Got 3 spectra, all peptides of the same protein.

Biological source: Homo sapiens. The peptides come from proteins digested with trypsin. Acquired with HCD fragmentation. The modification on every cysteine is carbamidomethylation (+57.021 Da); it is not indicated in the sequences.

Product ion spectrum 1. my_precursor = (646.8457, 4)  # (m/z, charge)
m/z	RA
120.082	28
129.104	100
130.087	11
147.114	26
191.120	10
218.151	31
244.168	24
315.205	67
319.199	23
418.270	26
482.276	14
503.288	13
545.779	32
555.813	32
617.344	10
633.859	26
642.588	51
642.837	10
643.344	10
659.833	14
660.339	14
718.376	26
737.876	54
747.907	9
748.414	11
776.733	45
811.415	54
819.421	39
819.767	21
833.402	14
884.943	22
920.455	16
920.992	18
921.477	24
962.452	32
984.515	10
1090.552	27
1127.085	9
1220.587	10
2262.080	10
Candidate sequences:
#1 KKSSWKAFFGVVEKEDSQSTPAK	0.99
Peaks accounted for:
y1	147.11
y2	218.15
y3	315.21
y5	503.29
y7	718.38
y8	833.40
y9	962.45
y10	1090.55
y10++	545.78
y12++	659.83
y14++	737.88
y15++	811.42
y16++	884.94
y17++	920.46
y18++	984.52
y21+++	776.73
y22+++	819.42
b2++	129.10
b5	617.34
b8++	482.28
b9++	555.81
b11++	633.86
b13++	747.91
y1-NH3	130.09
b20-NH3++	1127.09
prec-NH3++++	642.59
F immonium	120.08
prec-NH3++++ 13C	642.84
y12++ 13C	660.34
b13++ 13C	748.41

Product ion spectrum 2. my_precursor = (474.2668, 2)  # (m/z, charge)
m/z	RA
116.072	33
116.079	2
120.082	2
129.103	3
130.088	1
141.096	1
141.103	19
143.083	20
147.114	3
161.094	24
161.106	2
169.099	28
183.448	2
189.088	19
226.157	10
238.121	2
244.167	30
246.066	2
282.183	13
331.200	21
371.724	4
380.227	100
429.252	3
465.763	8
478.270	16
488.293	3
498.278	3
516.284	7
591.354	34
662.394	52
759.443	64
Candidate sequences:
#1 STPALFSPK	0.99
Peaks accounted for:
y1	147.11
y2	244.17
y3	331.20
y4	478.27
y5	591.35
y6	662.39
y7	759.44
y7++	380.23
b2	189.09
y1-H2O	129.10
y1-NH3	130.09
y2-H2O	226.16
a2	161.09
PA-CO internal	141.10
PA internal	169.10
PAL internal	282.18
PALF internal	429.25
PALFS internal	516.28
F immonium	120.08

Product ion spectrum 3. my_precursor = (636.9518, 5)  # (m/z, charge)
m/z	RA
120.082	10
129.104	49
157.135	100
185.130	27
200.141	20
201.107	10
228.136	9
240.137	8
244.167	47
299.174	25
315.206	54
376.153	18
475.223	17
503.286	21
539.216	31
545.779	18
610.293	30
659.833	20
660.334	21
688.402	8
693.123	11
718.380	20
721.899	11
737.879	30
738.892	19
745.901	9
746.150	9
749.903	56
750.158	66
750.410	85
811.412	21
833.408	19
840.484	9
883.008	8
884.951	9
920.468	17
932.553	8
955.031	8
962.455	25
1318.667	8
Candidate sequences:
#1 AINLGKKKSSWKAFFGVVEKEDSQSTPAK	0.99
Peaks accounted for:
y3	315.21
y5	503.29
y7	718.38
y8	833.41
y9	962.46
y10++	545.78
y11++	610.29
y12	1318.67
y12++	659.83
y14++	737.88
y15++	811.41
y16++	884.95
y17++	920.47
b2	185.13
b3	299.17
y1-H2O	129.10
y2-H2O	200.14
a2	157.14
IN internal	228.14
F immonium	120.08
y12++ 13C	660.33

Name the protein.
Apoptosis facilitator Bcl-2-like protein 14 (BCL2L14, Q9BZR8).

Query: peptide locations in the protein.
STPALFSPK (38-46), AINLGKKKSSWKAFFGVVEKEDSQSTPAK (83-111), KKSSWKAFFGVVEKEDSQSTPAK (89-111).

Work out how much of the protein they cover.
38/327 residues (12%).